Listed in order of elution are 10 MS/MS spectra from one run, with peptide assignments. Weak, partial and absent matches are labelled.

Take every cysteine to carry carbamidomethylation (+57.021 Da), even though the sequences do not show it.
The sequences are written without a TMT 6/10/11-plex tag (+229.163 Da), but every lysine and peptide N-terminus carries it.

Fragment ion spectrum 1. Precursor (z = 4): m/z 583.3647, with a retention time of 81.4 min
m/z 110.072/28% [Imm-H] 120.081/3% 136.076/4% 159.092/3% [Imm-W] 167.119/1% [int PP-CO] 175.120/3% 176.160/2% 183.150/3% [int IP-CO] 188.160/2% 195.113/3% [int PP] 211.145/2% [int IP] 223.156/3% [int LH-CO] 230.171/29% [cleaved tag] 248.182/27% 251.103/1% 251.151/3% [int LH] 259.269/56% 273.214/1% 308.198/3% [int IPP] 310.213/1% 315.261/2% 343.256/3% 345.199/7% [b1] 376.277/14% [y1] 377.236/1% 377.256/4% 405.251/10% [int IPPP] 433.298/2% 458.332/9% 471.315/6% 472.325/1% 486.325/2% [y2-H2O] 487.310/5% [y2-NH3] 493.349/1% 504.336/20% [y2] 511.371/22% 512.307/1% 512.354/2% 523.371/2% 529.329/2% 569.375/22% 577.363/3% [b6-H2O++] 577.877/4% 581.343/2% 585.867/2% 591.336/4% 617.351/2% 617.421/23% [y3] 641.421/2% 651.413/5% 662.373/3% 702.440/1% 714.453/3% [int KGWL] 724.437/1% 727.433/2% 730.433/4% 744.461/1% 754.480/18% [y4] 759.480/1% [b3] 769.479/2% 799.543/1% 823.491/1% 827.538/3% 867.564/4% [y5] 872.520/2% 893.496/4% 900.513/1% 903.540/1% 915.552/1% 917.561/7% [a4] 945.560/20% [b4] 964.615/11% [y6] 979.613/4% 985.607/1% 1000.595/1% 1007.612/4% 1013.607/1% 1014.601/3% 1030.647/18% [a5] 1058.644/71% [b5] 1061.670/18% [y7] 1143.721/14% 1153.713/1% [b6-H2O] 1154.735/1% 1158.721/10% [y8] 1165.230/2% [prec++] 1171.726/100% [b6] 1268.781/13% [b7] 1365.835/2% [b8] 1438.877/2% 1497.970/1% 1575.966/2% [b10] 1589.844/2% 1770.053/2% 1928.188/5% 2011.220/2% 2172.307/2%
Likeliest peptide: N(+0.98)KGWLIPPPLHLQK as its M+1 isotope [strong, 90%]
Mods: deamidation on N1
Matched intensity: 63%

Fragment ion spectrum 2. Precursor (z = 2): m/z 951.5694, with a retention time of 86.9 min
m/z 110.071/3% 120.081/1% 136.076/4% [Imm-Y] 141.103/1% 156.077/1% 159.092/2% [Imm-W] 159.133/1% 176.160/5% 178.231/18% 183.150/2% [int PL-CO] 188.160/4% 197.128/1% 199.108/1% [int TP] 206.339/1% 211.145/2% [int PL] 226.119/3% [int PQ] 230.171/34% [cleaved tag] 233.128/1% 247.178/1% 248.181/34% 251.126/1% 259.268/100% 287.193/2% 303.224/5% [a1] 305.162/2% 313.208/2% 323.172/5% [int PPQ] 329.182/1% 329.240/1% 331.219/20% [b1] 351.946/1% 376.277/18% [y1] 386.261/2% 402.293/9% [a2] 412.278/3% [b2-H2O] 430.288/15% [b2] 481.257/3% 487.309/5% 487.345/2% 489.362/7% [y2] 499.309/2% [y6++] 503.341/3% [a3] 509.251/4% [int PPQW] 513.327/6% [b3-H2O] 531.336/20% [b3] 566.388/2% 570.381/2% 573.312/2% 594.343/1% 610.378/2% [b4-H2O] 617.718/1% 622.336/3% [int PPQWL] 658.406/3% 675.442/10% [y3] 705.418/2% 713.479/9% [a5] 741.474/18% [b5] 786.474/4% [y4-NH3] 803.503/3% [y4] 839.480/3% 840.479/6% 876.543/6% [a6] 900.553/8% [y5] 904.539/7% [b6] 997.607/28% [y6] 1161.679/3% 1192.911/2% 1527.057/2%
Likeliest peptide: TVTPLYPPQWLK as its M+1 isotope [very strong, 99%]
Mods: only the fixed ones
Matched intensity: 54%

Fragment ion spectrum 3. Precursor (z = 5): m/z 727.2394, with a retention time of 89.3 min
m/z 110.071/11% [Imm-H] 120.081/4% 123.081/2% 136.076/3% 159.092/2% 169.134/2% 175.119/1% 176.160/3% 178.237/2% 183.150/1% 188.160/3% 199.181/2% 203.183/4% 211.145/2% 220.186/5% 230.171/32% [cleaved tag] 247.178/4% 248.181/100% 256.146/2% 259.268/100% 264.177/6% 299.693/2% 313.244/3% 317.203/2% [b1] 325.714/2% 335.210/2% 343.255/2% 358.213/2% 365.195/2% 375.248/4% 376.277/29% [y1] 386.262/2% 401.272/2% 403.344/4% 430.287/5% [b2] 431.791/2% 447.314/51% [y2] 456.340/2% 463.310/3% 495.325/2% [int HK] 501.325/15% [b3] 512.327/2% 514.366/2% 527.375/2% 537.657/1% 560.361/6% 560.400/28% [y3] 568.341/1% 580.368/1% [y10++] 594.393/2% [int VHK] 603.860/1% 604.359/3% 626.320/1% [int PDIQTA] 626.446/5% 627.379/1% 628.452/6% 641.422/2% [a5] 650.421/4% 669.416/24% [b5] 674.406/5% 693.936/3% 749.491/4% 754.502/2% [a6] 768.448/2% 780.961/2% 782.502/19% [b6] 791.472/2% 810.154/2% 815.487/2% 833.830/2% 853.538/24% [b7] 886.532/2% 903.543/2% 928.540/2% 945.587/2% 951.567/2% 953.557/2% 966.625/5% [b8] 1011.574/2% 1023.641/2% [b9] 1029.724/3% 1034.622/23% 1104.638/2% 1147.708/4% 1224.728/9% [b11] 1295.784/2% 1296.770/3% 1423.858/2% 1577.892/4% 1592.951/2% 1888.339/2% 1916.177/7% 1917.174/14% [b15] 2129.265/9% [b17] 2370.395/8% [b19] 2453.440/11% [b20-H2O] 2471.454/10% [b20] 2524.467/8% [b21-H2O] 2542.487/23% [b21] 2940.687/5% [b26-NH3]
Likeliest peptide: SIAPAIALGNSVVHKPDIQTAISGGTIIAK as its M+2 isotope [weak, 50%]; SIAPAIALGNSVVHKPDIQTALSGGTIIAK as its M+2 isotope [weak, 50%]

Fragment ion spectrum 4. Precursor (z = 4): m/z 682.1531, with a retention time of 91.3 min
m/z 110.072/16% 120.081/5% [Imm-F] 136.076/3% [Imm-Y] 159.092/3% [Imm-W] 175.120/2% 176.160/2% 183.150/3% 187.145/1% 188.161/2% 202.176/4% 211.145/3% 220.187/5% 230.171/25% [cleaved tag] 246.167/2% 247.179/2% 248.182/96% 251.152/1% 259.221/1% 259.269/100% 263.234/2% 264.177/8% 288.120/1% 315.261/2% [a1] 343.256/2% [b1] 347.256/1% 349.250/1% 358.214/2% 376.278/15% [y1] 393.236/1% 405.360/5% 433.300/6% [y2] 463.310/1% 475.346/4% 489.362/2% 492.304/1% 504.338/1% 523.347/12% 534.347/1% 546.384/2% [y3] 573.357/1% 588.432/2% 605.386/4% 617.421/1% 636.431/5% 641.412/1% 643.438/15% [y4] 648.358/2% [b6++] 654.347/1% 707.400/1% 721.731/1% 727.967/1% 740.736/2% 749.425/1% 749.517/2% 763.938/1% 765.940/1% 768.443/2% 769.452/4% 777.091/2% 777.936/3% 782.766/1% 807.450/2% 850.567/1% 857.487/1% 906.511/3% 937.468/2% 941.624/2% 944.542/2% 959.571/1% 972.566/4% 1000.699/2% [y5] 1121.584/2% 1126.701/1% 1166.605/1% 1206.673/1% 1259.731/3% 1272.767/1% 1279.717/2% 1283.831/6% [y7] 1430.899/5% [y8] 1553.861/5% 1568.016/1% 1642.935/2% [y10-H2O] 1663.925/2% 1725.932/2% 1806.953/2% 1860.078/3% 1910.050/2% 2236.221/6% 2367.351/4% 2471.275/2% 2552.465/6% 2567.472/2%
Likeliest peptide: LW(+15.99)YKDDFPWKPIGK [moderate, 70%]; none of these [very weak, 30%]

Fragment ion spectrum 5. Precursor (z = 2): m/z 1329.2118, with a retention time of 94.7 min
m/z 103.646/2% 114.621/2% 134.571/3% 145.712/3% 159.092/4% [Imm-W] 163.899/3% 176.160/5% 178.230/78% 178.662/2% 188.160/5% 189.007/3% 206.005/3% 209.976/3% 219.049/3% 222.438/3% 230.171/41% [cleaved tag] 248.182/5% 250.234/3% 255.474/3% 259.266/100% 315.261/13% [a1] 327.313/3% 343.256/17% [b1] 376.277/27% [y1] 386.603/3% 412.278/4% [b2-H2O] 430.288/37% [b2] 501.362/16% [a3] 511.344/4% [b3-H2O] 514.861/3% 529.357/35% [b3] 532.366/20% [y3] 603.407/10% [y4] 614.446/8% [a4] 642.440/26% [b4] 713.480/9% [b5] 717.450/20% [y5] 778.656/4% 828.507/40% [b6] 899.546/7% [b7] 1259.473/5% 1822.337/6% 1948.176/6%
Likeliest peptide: LSVIADAM(+15.99)TTGFWSVDNAGVK as its M+1 isotope [strong, 90%]; LSVIADAMTTGFW(+15.99)SVDNAGVK as its M+1 isotope [very weak, 5%]
Mods: oxidation on M8
Matched intensity: 57%

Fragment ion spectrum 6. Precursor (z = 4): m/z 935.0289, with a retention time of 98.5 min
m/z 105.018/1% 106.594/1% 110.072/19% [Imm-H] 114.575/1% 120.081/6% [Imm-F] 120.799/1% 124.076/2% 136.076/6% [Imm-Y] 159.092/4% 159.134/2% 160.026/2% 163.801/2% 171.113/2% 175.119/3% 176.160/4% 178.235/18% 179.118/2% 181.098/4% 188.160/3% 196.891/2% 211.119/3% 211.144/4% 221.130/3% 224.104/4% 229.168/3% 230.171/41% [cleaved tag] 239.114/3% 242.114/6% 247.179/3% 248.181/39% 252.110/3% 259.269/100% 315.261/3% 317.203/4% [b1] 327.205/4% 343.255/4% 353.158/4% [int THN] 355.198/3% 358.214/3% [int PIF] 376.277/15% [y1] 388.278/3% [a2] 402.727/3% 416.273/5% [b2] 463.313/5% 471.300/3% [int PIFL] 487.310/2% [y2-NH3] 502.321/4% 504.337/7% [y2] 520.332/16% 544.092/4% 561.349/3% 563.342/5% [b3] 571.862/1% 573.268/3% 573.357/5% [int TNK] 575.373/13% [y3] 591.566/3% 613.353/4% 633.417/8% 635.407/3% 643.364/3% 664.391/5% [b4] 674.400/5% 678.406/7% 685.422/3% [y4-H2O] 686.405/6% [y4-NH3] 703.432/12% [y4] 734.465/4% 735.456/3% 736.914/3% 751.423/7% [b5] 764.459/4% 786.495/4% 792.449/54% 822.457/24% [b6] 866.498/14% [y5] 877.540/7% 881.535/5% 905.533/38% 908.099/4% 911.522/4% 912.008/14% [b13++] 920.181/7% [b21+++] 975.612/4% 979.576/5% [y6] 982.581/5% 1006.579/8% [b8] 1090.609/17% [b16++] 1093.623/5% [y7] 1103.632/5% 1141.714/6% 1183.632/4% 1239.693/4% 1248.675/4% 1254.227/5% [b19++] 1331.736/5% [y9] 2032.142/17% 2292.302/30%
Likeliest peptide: SVFTSALAN(+0.98)ETNKPIFLITHNLYQAQK [weak, 50%]; SVFTSALANETN(+0.98)KPIFLITHNLYQAQK [weak, 45%]

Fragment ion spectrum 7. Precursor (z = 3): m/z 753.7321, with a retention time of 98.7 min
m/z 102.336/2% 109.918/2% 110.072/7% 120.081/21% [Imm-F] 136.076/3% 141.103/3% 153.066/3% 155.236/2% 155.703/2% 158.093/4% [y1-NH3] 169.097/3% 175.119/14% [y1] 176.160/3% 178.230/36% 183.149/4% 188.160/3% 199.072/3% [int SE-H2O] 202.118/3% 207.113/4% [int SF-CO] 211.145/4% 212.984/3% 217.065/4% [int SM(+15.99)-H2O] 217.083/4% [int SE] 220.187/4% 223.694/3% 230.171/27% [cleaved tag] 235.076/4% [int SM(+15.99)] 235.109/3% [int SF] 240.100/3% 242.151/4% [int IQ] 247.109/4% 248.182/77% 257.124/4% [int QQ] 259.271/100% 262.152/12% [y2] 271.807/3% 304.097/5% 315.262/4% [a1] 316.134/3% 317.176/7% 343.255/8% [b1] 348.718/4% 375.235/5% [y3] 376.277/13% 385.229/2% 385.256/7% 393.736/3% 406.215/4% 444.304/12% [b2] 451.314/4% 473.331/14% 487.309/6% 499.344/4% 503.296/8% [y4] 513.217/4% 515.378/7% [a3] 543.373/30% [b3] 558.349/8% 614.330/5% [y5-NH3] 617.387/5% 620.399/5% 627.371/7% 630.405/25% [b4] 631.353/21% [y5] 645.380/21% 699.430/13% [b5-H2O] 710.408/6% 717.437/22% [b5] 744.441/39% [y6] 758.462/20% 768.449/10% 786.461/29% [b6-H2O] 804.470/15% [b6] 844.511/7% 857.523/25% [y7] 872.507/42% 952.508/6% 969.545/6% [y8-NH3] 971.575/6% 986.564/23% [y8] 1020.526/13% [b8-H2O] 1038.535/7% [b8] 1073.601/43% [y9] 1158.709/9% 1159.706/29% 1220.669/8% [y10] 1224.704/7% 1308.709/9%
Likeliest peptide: LTVSSSM(+15.99)SFSELIQQISR as its M+1 isotope [very strong, 99%]
Mods: oxidation on M7
Matched intensity: 46%

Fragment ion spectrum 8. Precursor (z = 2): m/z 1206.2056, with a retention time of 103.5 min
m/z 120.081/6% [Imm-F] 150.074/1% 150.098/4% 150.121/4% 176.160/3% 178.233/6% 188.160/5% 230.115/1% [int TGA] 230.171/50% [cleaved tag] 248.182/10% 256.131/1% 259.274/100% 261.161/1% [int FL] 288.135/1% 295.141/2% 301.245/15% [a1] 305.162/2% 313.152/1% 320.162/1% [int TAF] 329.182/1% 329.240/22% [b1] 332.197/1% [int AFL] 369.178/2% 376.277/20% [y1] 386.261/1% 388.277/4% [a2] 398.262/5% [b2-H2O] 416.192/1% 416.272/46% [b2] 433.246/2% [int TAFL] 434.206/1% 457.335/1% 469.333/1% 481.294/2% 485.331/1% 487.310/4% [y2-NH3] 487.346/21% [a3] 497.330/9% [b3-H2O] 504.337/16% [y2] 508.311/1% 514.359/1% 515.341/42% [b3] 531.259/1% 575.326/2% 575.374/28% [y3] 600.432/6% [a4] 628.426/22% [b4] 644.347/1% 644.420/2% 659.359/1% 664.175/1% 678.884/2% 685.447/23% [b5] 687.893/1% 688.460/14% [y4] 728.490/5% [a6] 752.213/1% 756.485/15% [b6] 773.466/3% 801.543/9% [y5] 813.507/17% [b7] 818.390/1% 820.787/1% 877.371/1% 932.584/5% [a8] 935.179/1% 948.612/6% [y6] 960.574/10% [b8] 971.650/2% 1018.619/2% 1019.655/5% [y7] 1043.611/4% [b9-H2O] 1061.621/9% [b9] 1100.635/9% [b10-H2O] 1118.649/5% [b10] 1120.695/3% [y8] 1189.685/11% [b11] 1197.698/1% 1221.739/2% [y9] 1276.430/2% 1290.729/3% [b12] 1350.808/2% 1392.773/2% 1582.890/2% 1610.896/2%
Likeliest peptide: VSVIGAGFTGATTAFLIAQK as its M+1 isotope [very strong, 99%]
Mods: only the fixed ones
Matched intensity: 71%

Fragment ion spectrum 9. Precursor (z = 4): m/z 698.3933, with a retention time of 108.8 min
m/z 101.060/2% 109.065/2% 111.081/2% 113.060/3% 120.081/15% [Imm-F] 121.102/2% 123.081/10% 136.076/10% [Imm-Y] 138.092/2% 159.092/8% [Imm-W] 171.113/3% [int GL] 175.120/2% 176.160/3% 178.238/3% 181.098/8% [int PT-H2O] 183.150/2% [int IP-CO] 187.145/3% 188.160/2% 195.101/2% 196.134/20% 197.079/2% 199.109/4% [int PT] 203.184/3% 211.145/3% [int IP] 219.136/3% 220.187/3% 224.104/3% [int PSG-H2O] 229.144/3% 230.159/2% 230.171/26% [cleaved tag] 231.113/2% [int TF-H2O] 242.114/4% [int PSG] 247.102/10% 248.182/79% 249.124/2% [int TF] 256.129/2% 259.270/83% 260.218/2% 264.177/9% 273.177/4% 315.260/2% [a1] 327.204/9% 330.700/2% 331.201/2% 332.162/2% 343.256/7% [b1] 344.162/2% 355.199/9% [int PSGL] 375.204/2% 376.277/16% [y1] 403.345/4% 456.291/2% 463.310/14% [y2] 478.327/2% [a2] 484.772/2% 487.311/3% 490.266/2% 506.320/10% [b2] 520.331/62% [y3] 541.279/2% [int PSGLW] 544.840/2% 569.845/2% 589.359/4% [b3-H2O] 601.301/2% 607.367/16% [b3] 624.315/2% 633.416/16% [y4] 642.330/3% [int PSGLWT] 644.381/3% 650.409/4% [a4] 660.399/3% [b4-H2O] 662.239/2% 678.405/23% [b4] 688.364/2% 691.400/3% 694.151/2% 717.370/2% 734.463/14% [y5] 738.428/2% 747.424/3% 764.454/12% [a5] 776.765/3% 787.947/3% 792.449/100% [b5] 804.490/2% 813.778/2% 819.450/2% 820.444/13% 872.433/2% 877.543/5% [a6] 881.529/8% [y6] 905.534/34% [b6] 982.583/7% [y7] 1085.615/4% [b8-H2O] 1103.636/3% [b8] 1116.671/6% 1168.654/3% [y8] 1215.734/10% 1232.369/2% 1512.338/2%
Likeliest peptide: LYTANIPTYPSGLWTFTIGSK as its M+2 isotope [very strong, 99%]
Mods: only the fixed ones
Matched intensity: 56%

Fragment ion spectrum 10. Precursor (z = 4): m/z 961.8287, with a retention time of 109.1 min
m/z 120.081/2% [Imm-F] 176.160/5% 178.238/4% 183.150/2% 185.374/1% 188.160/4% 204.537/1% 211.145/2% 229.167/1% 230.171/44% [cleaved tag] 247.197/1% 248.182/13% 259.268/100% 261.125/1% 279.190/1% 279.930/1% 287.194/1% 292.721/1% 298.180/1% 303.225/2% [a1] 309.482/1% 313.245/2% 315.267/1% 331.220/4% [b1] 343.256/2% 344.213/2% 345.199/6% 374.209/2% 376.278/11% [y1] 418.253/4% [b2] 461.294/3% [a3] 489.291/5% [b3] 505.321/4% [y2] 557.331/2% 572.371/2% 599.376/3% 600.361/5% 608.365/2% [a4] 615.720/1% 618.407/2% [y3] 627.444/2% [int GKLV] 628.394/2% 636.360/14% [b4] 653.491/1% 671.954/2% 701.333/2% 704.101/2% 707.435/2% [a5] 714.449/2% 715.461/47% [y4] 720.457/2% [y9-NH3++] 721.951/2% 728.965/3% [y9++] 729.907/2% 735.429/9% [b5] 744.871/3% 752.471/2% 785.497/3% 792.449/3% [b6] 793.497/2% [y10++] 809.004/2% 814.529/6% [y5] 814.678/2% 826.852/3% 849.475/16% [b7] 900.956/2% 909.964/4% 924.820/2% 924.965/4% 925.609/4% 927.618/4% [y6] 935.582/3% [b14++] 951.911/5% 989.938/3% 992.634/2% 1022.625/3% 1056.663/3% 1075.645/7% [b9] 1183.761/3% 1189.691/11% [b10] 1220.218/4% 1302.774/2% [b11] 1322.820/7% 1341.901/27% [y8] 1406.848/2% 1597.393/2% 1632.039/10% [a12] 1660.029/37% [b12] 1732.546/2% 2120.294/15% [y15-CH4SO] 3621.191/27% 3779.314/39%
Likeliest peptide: TSAFVGGLLNIKPLLQM(+15.99)EDGKLVPLEK as its M+1 isotope [strong, 95%]
Mods: oxidation on M17
Matched intensity: 49%

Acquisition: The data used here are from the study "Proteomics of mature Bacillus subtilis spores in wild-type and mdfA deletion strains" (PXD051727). The sample originates from Bacillus subtilis PY79. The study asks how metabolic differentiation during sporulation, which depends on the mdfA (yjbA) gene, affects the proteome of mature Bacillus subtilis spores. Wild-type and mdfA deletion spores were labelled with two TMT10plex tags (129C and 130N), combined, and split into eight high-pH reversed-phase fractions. Conditions of this sample: strain: PY79; material: mature spores; extract: high pH reversed-phase peptide fraction; fraction: 8. The proteins underwent trypsin digestion. Acquisition instrument: Orbitrap Fusion.